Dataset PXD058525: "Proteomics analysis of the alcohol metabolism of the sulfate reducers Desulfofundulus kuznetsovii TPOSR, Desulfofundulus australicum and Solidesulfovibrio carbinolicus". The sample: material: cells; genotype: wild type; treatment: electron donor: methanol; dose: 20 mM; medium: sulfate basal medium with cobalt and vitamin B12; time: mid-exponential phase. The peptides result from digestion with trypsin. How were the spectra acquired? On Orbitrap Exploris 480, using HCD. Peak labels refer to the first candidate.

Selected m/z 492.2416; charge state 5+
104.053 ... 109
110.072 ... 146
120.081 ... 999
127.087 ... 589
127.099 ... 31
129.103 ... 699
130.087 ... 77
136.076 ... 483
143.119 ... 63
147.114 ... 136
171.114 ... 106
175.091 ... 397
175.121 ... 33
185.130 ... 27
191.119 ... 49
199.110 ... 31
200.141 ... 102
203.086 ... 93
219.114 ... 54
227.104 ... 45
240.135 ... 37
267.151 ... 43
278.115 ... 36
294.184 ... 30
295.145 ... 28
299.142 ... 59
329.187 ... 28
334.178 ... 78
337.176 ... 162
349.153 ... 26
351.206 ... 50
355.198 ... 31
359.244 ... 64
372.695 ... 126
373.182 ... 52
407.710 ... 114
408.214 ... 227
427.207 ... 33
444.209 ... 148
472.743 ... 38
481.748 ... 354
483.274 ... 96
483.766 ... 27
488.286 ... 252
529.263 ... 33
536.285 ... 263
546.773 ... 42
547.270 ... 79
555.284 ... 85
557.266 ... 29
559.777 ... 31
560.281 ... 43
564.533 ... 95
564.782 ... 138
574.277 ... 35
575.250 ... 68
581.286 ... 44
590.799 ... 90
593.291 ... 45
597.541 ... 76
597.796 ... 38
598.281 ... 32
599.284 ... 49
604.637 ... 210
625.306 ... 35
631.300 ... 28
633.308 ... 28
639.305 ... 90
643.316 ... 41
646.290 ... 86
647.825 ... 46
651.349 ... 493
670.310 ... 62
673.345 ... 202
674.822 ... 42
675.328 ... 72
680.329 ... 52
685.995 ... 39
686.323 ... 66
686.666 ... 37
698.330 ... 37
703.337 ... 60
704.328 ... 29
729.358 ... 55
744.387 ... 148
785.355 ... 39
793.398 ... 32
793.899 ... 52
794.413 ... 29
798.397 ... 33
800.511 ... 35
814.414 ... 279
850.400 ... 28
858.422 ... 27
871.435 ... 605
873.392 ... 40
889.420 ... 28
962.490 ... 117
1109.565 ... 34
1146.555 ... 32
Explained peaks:
147.114	y1+ +K
294.184	y2+ +F
351.206	y3+ +G
240.135	y4++ +Q
536.285	y5+ +G
673.345	y6+ +H
337.176	y6++
744.387	y7+ +A
372.695	y7++
408.214	y8++ +A
962.490	y9+ +F
481.748	y9++
1109.565	y10+ +F
555.284	y10++
590.799	y11++ +A
647.825	y12++ +N
729.358	y13++ +Y
793.398	y14++ +K
604.637	y16+++ +PE
685.995	y18+++ +ED
203.086	b2+ +AM
646.290	b6+
639.305	b11++
674.822	b12++ +A
129.103	y1-H2O+
130.087	y1-NH3+
334.178	y3-NH3+
798.397	y8-NH3+
546.773	y10-NH3++
175.091	a2+
191.119	int. AF-CO
199.110	int. PE-CO
200.141	int. AK
219.114	int. AF
227.104	int. PE
267.151	int. FF-CO
278.115	int. YN
295.145	int. FF
329.187	int. AKE
349.153	int. YNA
355.198	int. PEK
444.209	int. AKED
104.053	immonium M
110.072	immonium H
120.081	immonium F
136.076	immonium Y
793.899	y14++ iso1
Ranking:
1. AMAKEDPEKYNAFFAAHGQGFK: 0.99
Mods: none; Calculated monoisotopic mass: 2456.1583 Da; Precursor mass error: +5.4 ppm; Backbone bonds with an ion: 17 of 21; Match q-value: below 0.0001; Observed mass: 2456.172 Da; Order not fixed by the main ion series: A1-M2, A3-K4, E5-D6, P7-E8